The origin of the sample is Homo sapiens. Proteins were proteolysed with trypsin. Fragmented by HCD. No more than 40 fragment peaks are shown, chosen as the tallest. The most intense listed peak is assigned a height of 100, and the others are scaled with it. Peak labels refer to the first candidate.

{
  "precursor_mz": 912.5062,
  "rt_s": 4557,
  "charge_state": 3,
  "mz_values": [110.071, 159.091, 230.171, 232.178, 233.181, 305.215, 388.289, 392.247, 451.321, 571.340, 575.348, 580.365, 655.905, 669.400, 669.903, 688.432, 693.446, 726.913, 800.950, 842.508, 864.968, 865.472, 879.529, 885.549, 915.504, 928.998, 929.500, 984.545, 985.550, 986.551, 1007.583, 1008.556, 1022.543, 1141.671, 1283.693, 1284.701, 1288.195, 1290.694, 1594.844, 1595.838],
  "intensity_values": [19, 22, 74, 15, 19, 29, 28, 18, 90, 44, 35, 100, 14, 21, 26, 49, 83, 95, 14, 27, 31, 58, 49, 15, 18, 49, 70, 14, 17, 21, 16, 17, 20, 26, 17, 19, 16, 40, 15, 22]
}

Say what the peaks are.
y1 451.321; y2 580.365; y3 693.446; y4 879.529; y5 1007.583; y7 1283.693; y10 1594.844; b1 392.247; b5 1141.671; b5^2 571.340; b7^2 669.400; b8^2 726.913; b10^2 864.968; b11^2 928.998; immonium W 159.091; cleaved tag 305.215; b7^2 13C 669.903; b10^2 13C 865.472; b11^2 13C 929.500; y7 13C 1284.701; y10 13C 1595.838

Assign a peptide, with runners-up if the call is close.
[TMTpro]-STSK[TMTpro]EPVDFEQWIEK[TMTpro] - very strong, 99%

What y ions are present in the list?
y1, y2, y3, y4, y5, y7 and y10.

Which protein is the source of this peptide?
Intraflagellar transport protein 25 homolog (IFT25, Q9Y547), residues 77 to 91.

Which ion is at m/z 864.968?
For m/z 864.968, the assignment is b10^2: the first 10 residues (STSKEPVDFE), charge 2+.